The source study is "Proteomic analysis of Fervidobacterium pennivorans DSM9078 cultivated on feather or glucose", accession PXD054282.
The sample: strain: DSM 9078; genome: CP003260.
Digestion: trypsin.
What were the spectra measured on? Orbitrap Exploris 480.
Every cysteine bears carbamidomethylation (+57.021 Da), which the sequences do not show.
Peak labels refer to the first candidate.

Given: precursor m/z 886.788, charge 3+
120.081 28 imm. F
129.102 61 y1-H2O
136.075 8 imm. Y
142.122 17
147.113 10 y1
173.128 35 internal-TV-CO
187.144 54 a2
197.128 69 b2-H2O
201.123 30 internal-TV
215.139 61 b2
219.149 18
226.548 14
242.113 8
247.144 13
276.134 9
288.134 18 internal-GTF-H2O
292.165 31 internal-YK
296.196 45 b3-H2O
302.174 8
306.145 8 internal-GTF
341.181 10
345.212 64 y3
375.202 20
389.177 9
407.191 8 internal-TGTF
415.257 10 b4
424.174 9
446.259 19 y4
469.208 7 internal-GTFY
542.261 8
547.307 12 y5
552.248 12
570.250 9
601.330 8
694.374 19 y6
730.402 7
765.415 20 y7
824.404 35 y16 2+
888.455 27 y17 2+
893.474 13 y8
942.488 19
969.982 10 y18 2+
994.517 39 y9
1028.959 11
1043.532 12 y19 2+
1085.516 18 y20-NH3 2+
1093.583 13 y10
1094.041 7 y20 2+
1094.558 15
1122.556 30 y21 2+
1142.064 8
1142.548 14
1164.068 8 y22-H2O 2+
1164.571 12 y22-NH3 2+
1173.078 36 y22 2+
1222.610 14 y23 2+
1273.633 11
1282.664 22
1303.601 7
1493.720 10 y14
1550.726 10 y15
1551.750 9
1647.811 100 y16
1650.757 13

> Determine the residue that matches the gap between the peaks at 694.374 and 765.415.
The gap comes to 71.041. The residue that fits is alanine (A), residue mass 71.037.

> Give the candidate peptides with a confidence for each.
ITVTGTFYKPGPGDMVTQAFTTPTK
Confidence in the match: 99%

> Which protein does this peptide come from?
PrcB C-terminal domain-containing protein (Ferpe_1565, H9UDN9), residues 221 to 245.

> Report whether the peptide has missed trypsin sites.
No missed cleavages.

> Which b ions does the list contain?
b2 and b4.